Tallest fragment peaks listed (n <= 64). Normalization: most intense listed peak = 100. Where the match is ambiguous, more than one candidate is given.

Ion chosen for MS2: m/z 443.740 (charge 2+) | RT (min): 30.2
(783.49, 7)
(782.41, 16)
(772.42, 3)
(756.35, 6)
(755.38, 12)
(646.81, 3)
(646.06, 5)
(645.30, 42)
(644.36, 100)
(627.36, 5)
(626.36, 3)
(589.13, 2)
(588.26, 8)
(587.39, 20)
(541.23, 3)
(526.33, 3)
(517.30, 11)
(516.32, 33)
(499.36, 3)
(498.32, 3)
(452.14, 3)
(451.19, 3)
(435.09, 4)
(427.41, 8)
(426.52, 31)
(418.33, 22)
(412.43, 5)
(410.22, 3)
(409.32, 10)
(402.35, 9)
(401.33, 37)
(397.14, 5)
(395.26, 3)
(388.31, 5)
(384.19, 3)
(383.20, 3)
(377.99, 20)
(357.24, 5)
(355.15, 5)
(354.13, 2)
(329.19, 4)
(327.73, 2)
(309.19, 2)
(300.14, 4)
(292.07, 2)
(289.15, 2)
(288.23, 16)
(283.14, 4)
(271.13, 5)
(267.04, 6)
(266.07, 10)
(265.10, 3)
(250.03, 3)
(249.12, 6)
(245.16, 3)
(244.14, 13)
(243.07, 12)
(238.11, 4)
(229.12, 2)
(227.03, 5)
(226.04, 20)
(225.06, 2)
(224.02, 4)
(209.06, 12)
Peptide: NQGADLIR
Conf.: almost certain
Molecular formula: C36H63N13O13
Backbone bonds with an ion: 6 of 7
Termini: one end was not made by the enzyme
Order not fixed by the main ion series: I7-R8
Peaks accounted for:
  226.04 b2-NH3
  243.07 b2
  283.14 b3-NH3
  288.23 y2
  300.14 b3
  354.13 b4-NH3
  401.33 y3
  402.35 y3+i
  498.32 y4-H2O
  516.32 y4
  517.30 y4+i
  587.39 y5
  588.26 y5+i
  626.36 y6-H2O
  627.36 y6-NH3
  644.36 y6
  645.30 y6+i
  755.38 y7-NH3
  756.35 y7-NH3+i
  772.42 y7

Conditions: Species: Arabidopsis thaliana. Conditions of this sample: genotype: DCS5 overexpression (YFP tag); treatment: immunoprecipitation bait DCS5 (YFP tag). The peptides result from digestion with trypsin. The peptide ions were fragmented by HCD; the mass spectrometer was Orbitrap Fusion. MS2 resolution: low (0.5 m/z tolerance).